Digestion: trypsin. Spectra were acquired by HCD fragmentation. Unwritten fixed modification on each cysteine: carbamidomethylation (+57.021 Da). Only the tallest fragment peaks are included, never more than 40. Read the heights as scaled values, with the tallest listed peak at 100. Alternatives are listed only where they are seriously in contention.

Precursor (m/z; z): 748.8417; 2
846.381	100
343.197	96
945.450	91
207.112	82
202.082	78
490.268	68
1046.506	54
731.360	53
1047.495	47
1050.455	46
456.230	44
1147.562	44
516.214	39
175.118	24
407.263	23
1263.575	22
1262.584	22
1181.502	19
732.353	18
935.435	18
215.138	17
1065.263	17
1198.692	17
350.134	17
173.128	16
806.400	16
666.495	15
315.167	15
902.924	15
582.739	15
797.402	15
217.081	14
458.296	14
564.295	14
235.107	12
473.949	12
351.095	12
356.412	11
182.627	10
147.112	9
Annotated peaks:
ion	m/z
y1 +R	175.118
y4 +GSH	456.230
y6 +FQ	731.360
y7 +D	846.381
y8 +V	945.450
y9 +T	1046.506
y10 +T	1147.562
y11 +D	1262.584
b2 +SF	235.107
b3 +D	350.134
a2	207.112
internal-DT	217.081
Call: SFDTTVDFQGSHR (prob. 0.99)
Modified residues: none | Calculated monoisotopic mass: 1495.6692 Da | Precursor mass error: -0.2 ppm | Matched intensity: 44% | Bond coverage: 8 of 12 | Protein match: YtkA-like domain-containing protein (B9G79_08055, A0A1Z3N7V5) | Protein's organism: Bdellovibrio bacteriovorus | Observed mass: 1495.669 Da | Order not shown by the fragments: S1-F2, F8-Q9, G10-H12